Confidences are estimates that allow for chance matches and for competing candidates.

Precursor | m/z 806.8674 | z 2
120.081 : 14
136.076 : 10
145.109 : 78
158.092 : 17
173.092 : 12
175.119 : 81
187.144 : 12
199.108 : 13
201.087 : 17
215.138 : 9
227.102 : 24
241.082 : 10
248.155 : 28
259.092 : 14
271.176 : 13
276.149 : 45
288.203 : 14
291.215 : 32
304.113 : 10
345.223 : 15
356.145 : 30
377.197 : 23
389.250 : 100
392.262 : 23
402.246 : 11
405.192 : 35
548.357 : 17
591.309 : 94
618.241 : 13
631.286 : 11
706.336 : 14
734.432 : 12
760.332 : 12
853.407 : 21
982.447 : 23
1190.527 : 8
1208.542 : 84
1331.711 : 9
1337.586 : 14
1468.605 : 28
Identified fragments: 175.119 [y1]; 288.203 [y2]; 389.250 [y3]; 591.309 [y5]; 706.336 [y6]; 853.407 [y7]; 982.447 [y8]; 1208.542 [y10]; 1337.586 [y11]; 276.149 [b1]; 405.192 [b2]; 631.286 [b4]; 760.332 [b5]; 158.092 [y1-NH3]; 271.176 [y2-NH3]; 1190.527 [y10-H2O]; 248.155 [a1]; 377.197 [a2]; 187.144 [internal-TL-CO]; 199.108 [internal-EP-CO]; 215.138 [internal-TL]; 227.102 [internal-EP]; 241.082 [internal-EE-H2O]; 259.092 [internal-EE]; 304.113 [internal-SDT]; 356.145 [internal-EPE]; 618.241 [internal-PEEFD]; 120.081 [imm. F]; 145.109 [tag ion]
Possible sequences:
1. (itraq4)-MEPEEFDSDTLR (confidence 99%)
Calculated mass: 1611.7208 Da | Share of listed intensity explained: 82% | Cleavages seen: 9 of 11 | From protein: Protein disulfide-isomerase A4 (Pdia4, P08003) | Location: 481-492 | Taxon: Mus musculus

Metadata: Material from Mus musculus was analysed. Sample conditions: material: sperm; itraq mix: Cmtm4 knockout and wild type. The proteins were cleaved with trypsin. Note that the instrument was Q Exactive.